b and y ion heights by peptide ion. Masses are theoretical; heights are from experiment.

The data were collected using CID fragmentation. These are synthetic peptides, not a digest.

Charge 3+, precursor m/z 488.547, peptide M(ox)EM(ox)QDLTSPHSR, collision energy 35
200.109 8 y3++
248.635 16 y4++
262.151 4 y2+
277.085 6 b2+
292.151 16 y5++
342.675 8 y6++
399.210 34 y3+
424.121 4 b3+
456.730 16 y8++
496.263 24 y4+
520.760 6 y9++
583.295 24 y5+
594.277 34 y10++
601.744 4 b10++
658.799 100 y11++
667.206 28 b5+
684.342 16 y6+
780.290 6 b6+

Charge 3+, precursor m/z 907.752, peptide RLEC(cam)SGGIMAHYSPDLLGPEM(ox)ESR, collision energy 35
323.652 2 b5++
382.666 4 y6++
391.194 4 y3+
399.235 6 b3+
411.177 6 y7++
437.216 4 b8++
467.719 4 y8++
502.736 8 b9++
524.261 6 y9++
538.229 15 y4+
559.266 2 b4+
581.774 8 y10++
606.784 67 b11++
630.300 12 y11++
646.298 15 b5+
667.272 6 y5+
673.816 8 y12++
688.316 54 b12++
703.319 10 b6+
731.832 100 b13++
755.348 6 y13++
760.341 21 b7+
764.324 23 y6+
780.358 15 b14++
821.346 65 y7+
823.878 33 y14++
837.872 67 b15++
859.396 19 y15++
873.425 31 b8+
894.414 33 b16++
924.916 4 y16++
934.430 21 y8+
950.956 58 b17++
979.467 25 b18++
981.458 8 y17++
1004.465 29 b9+
1009.969 4 y18++
1027.993 6 b19++
1038.480 8 y19++
1047.514 33 y9+
1075.502 65 b10+
1081.996 8 y20++
1092.514 15 b20++
1162.011 8 y21++
1162.541 15 y10+
1166.032 12 b21++
1212.561 17 b11+
1226.532 6 y22++
1230.553 19 b22++
1259.594 60 y11+
1274.069 6 b23++
1283.075 15 y23++
1346.626 38 y12+
1375.625 8 b12+
1462.657 2 b13+
1509.689 12 y13+
1646.748 2 y14+

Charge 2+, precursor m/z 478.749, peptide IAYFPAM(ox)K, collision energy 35
147.113 1 y1+
185.128 30 b2+
294.148 1 y2+
348.192 19 b3+
365.185 2 y3+
386.689 47 y6++
422.207 2 y7++
462.238 34 y4+
495.260 8 b4+
609.307 36 y5+
772.370 100 y6+
810.385 4 b7+
843.407 11 y7+

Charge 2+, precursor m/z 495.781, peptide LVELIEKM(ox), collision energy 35
166.053 16 y1+
213.160 39 b2+
268.641 2 y4++
294.148 11 y2+
342.202 22 b3+
389.704 7 y6++
413.258 4 b7++
423.191 35 y3+
439.239 6 y7++
455.286 29 b4+
536.275 43 y4+
568.370 21 b5+
649.359 31 y5+
697.413 14 b6+
778.401 100 y6+
825.508 27 b7+
877.470 3 y7+

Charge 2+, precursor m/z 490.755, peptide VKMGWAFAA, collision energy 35
161.092 8 y2+
228.171 27 b2+
308.160 9 y3+
337.178 1 b6++
359.211 8 b3+
379.198 17 y4+
410.712 7 b7++
416.233 13 b4+
441.221 18 y8++
446.231 79 b8++
565.277 11 y5+
602.312 41 b5+
622.298 100 y6+
673.349 34 b6+
753.339 76 y7+
820.417 46 b7+
881.434 8 y8+
891.455 18 b8+

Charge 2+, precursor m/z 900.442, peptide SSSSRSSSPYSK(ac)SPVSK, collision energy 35
333.213 3 y3+
430.266 54 y4+
432.196 2 b9++
469.253 2 y8++
505.237 10 b5+
513.728 4 b10++
517.298 30 y5+
557.244 4 b11++
561.295 7 y10++
592.269 11 b6+
642.297 4 b12++
679.301 15 b7+
685.813 8 b13++
687.404 14 y6+
726.378 6 y13++
734.339 9 b14++
766.333 60 b8+
774.436 37 y7+
783.873 9 b15++
813.410 17 y15++
827.389 9 b16++
856.926 5 y16++
863.385 2 b9+
937.499 4 y8+
1026.449 41 b10+
1034.552 54 y9+
1113.481 17 b11+
1121.584 11 y10+
1208.616 4 y11+
1283.586 69 b12+
1295.648 20 y12+
1370.618 100 b13+
1451.749 1 y13+
1467.671 1 b14+
1538.781 5 y14+
1566.740 46 b15+
1653.771 5 b16+

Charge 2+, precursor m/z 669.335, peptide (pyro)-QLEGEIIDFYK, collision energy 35
225.123 4 b2+
310.176 9 y2+
354.166 12 b3+
411.187 14 b4+
457.245 20 y3+
464.245 2 y7++
492.755 3 y8++
540.230 63 b5+
557.277 30 y9++
572.271 90 y4+
613.819 6 y10++
653.314 100 b6+
685.356 85 y5+
766.398 56 b7+
798.440 86 y6+
881.425 13 b8+
927.482 6 y7+
984.504 17 y8+
1028.494 12 b9+
1191.557 21 b10+